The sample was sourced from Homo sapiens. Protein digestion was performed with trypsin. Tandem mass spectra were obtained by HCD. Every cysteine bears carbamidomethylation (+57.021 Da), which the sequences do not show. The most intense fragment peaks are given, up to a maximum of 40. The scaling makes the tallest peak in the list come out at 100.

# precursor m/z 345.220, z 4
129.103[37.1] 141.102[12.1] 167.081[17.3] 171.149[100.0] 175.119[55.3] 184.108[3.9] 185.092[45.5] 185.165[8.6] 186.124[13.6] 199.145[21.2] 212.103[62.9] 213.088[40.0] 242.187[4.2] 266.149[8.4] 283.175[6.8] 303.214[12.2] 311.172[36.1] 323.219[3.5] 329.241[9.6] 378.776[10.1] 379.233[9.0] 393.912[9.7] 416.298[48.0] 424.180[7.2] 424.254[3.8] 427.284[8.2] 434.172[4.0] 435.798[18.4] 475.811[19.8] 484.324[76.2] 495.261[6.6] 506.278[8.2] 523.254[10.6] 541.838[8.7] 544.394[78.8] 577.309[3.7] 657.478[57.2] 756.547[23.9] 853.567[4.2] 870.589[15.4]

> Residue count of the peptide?
Number of residues: 12.

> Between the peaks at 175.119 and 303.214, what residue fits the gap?
Measured gap 128.095 versus residue mass 128.095: a match to lysine (K).

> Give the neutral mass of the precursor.
That works out to 1376.851 Da: (m/z − 1.00728) × 4.

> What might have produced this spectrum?
VVPDPNVIKLKR - 0.99

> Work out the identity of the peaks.
171.149 -> a2 | 175.119 -> y1 | 184.108 -> int. PN-CO | 185.092 -> int. PD-CO | 199.145 -> b2 | 212.103 -> int. PN | 213.088 -> int. PD | 242.187 -> int. IK | 303.214 -> y2 | 311.172 -> int. PNV | 323.219 -> y8^3+ | 329.241 -> y5^2+ | 378.776 -> y6^2+ | 393.912 -> y10^3+ | 416.298 -> y3 | 424.180 -> int. PDPN | 424.254 -> int. PNVI | 427.284 -> y7-NH3^2+ | 435.798 -> y7^2+ | 475.811 -> y8-NH3^2+ | 484.324 -> y8^2+ | 523.254 -> int. PDPNV | 541.838 -> y9^2+ | 544.394 -> y4 | 657.478 -> y5 | 756.547 -> y6 | 853.567 -> y7-NH3 | 870.589 -> y7

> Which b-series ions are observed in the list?
b2.

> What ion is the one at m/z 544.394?
The peak at m/z 544.394 is the ion y4, which here means the last 4 residues (KLKR), charge 1+.